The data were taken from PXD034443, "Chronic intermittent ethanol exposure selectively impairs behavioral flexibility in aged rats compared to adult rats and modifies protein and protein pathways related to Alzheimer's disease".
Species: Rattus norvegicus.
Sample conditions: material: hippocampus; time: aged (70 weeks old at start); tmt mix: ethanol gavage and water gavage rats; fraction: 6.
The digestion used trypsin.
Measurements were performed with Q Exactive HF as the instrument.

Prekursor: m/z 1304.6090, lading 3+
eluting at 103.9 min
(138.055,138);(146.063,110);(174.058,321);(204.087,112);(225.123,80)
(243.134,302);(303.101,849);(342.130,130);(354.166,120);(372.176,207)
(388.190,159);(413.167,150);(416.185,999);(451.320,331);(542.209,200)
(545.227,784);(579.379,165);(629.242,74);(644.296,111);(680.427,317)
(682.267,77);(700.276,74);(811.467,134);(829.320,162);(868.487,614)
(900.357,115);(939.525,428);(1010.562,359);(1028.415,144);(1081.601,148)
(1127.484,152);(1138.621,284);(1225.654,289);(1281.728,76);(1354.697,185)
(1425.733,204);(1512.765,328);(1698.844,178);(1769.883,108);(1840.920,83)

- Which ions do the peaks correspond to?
  y1 at 451.320; y2 at 579.379; y3 at 680.427; y4 at 811.467; y5 at 868.487; y6 at 939.525; y7 at 1010.562; y8 at 1081.601; y9 at 1138.621; y10 at 1225.654; y11 at 1354.697; y12 at 1425.733; y13 at 1512.765; y14 at 1698.844; y15 at 1769.883; y16 at 1840.920; b1 at 174.058; b2 at 303.101; b3 at 416.185; b4 at 545.227; b5 at 644.296; a1 at 146.063; a3 at 388.190; internal-EL-H2O at 225.123; internal-EL at 243.134; internal-PDE at 342.130; internal-ELE-H2O at 354.166; internal-ELE at 372.176; internal-PDEA at 413.167; internal-PDEAE at 542.209; internal-PDEAES at 629.242

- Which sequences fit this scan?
  (ac)-MELEVPDEAESAEAGAVTAEAAWSAESGAAAGMTQK(tmtpro)
Reliability: almost certain